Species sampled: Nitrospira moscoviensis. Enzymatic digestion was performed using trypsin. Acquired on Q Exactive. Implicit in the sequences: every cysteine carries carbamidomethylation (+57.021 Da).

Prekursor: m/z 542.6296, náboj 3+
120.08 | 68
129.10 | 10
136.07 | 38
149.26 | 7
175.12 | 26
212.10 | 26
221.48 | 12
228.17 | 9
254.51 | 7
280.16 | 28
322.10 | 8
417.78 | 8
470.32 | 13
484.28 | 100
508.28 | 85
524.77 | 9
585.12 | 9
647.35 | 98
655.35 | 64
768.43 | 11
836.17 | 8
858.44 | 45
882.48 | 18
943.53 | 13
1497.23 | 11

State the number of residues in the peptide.
Peptide length = 13 residues.

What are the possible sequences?
RIVDYPNLFGYLR
Confidence in the match: very high

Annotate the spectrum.
y1: 175.12
y4: 508.28
y5: 655.35
y6: 768.43
y7: 882.48
b4: 484.28
b5: 647.35
b7: 858.44
internal PN: 212.10
F immonium: 120.08
Y immonium: 136.07

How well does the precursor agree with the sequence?
Calculated m/z 542.6315 implies an error of -3.4 ppm.